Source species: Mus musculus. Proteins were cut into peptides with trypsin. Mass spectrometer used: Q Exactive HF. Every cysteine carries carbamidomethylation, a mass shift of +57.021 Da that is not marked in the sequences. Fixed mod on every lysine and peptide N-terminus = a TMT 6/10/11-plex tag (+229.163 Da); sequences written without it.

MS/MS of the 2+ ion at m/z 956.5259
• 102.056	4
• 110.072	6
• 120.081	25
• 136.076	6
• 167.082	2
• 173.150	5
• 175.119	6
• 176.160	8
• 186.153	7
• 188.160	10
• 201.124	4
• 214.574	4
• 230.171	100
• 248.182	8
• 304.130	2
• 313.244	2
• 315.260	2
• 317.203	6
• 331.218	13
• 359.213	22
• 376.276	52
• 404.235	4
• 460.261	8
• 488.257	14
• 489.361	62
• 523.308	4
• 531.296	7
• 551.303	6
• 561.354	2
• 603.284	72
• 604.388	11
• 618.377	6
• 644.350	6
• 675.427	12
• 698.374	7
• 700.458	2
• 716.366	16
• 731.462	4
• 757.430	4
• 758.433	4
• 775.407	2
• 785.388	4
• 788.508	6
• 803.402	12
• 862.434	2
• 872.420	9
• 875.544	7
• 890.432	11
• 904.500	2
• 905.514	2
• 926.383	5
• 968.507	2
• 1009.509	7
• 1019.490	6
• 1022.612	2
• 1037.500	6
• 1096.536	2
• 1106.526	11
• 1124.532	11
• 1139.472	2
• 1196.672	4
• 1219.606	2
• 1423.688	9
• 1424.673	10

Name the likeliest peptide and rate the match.
EEDLSSFSIADLK
Posterior probability: 99%

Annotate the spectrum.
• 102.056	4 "E immonium"
• 110.072	6 "n/a"
• 120.081	25 "F immonium"
• 136.076	6 "n/a"
• 167.082	2 "n/a"
• 173.150	5 "n/a"
• 175.119	6 "n/a"
• 176.160	8 "n/a"
• 186.153	7 "n/a"
• 188.160	10 "n/a"
• 201.124	4 "int. LS"
• 214.574	4 "n/a"
• 230.171	100 "intact tag"
• 248.182	8 "n/a"
• 304.130	2 "n/a"
• 313.244	2 "n/a"
• 315.260	2 "n/a"
• 317.203	6 "n/a"
• 331.218	13 "a1"
• 359.213	22 "b1"
• 376.276	52 "y1"
• 404.235	4 "n/a"
• 460.261	8 "a2"
• 488.257	14 "b2"
• 489.361	62 "y2"
• 523.308	4 "n/a"
• 531.296	7 "n/a"
• 551.303	6 "n/a"
• 561.354	2 "n/a"
• 603.284	72 "b3"
• 604.388	11 "y3"
• 618.377	6 "n/a"
• 644.350	6 "n/a"
• 675.427	12 "y4"
• 698.374	7 "n/a"
• 700.458	2 "n/a"
• 716.366	16 "b4"
• 731.462	4 "n/a"
• 757.430	4 "n/a"
• 758.433	4 "n/a"
• 775.407	2 "a5"
• 785.388	4 "b5-H2O"
• 788.508	6 "y5"
• 803.402	12 "b5"
• 862.434	2 "a6"
• 872.420	9 "b6-H2O"
• 875.544	7 "y6"
• 890.432	11 "b6"
• 904.500	2 "n/a"
• 905.514	2 "n/a"
• 926.383	5 "n/a"
• 968.507	2 "n/a"
• 1009.509	7 "a7"
• 1019.490	6 "b7-H2O"
• 1022.612	2 "y7"
• 1037.500	6 "b7"
• 1096.536	2 "a8"
• 1106.526	11 "b8-H2O"
• 1124.532	11 "b8"
• 1139.472	2 "n/a"
• 1196.672	4 "y9"
• 1219.606	2 "b9-H2O"
• 1423.688	9 "b11"
• 1424.673	10 "n/a"

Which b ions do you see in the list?
b1, b2, b3, b4, b5, b6, b7, b8 and b11.

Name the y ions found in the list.
y1, y2, y3, y4, y5, y6, y7 and y9.